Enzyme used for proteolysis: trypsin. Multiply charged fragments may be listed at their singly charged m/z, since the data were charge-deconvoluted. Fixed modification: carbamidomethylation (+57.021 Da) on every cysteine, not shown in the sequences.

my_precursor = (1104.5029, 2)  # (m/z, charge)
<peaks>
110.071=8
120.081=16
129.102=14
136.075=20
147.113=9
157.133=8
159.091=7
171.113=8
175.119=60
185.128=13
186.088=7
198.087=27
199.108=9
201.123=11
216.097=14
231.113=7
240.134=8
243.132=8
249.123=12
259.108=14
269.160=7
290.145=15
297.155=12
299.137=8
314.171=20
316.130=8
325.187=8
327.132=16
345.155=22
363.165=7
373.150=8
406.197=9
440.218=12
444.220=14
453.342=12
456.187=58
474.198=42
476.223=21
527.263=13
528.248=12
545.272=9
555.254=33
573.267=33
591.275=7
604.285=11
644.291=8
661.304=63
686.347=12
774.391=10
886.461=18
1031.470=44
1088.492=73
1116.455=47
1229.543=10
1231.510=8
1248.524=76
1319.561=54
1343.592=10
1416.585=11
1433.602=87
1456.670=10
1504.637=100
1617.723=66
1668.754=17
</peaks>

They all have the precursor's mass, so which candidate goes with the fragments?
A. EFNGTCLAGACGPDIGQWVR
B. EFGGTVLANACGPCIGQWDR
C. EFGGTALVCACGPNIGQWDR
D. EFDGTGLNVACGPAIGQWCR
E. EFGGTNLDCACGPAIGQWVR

The answer is B. The b and y ions that match come to 1 for A, 14 for B, 7 for C, 1 for D and 1 for E.

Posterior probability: 0.99
Annotated peaks:
120.081	immonium F
157.133	internal LA-CO
159.091	immonium W
171.113	internal IG
175.119	y1
185.128	internal LA
186.088	internal AN
198.087	internal GGT-H2O
201.123	internal TV
216.097	internal GGT
249.123	a2
259.108	b2-H2O
290.145	y2
316.130	b3-H2O
363.165	internal FGGT
373.150	b4-H2O
474.198	b5-H2O
476.223	y3
573.267	b6-H2O
591.275	b6
604.285	y4
661.304	y5
686.347	b7-H2O
774.391	y6
1031.470	y8
1088.492	y9
1248.524	y10
1319.561	y11
1433.602	y12
1504.637	y13
1617.723	y14